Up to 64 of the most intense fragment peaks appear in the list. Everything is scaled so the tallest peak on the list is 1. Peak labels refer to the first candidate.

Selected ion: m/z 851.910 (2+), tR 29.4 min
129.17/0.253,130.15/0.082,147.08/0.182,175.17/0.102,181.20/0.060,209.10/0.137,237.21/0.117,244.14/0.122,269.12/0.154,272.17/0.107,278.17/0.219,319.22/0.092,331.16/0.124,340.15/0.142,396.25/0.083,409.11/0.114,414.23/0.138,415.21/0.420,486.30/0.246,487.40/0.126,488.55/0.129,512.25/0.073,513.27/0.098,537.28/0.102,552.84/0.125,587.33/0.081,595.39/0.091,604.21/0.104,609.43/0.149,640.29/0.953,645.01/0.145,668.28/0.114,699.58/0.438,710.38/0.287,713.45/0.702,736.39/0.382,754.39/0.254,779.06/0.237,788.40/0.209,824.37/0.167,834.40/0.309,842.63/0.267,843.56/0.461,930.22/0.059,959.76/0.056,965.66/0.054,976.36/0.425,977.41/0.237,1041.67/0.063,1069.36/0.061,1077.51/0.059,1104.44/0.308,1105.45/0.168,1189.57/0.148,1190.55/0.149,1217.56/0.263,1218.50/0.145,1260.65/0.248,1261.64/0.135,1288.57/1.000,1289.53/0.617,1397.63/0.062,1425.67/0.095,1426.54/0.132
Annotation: 129.17 = a1 or y1-H2O; 147.08 = y1; 278.17 = y2; 415.21 = y3; 486.30 = y4; 552.84 = b8++; 587.33 = b4-NH3; 604.21 = b4; 609.43 = b9++; 645.01 = b10++; 710.38 = y6-NH3; 713.45 = b11++; 779.06 = b12++; 824.37 = y7-H2O; 976.36 = b7; 977.41 = b7 13C; 1104.44 = b8; 1105.45 = b8 13C; 1189.57 = a9; 1217.56 = b9; 1218.50 = b9 13C; 1288.57 = b10; 1289.53 = b10 13C; 1397.63 = a11; 1425.67 = b11
Best candidate: RFNWEQDQIAHMK
Confidence in the match: secure, 99%
Modified residues: none; Elemental formula: C75H111N23O21S; Explained intensity: 51%; Cleavages seen: 7 of 12; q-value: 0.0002; Observed mass: 1701.805 Da

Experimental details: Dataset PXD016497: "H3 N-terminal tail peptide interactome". This one is from Xenopus laevis. Recorded for this sample: material: egg extract; extract: biotinylated H3.3 N-terminal tail peptide pull-down, streptavidin beads. Proteins were cut into peptides with trypsin. Mass spectrometer: Orbitrap Fusion. Fragmentation method: HCD. Low-resolution MS/MS; allow 0.5 m/z on fragment masses.